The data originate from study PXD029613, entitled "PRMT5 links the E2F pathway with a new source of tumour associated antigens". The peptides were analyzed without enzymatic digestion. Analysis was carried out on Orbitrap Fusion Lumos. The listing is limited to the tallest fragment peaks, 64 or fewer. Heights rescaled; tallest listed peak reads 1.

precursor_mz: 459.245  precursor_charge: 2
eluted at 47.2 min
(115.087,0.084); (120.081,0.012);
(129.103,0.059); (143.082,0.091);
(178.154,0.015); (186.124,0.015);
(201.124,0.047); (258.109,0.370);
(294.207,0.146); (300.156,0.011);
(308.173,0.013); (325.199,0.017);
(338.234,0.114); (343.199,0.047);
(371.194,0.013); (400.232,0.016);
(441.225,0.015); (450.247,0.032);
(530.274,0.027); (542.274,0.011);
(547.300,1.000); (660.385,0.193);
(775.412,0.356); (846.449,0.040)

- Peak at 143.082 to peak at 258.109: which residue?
  A difference of 115.027 is observed; it matches aspartate (D), residue mass 115.027.

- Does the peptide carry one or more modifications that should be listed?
  No modifications to list.

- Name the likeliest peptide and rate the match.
  AADLPARGF [99%]

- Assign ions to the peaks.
  m/z 115.087: a2+
m/z 120.081: immonium F
m/z 143.082: b2+
m/z 258.109: b3+
m/z 300.156: internal-ADL
m/z 325.199: internal-PAR
m/z 343.199: a4+
m/z 371.194: b4+
m/z 450.247: y4+
m/z 530.274: y5-NH3+
m/z 547.300: y5+
m/z 660.385: y6+
m/z 775.412: y7+
m/z 846.449: y8+

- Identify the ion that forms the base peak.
  m/z 547.300 is assigned as y5+, that is, the last 5 residues (PARGF), charge 1+.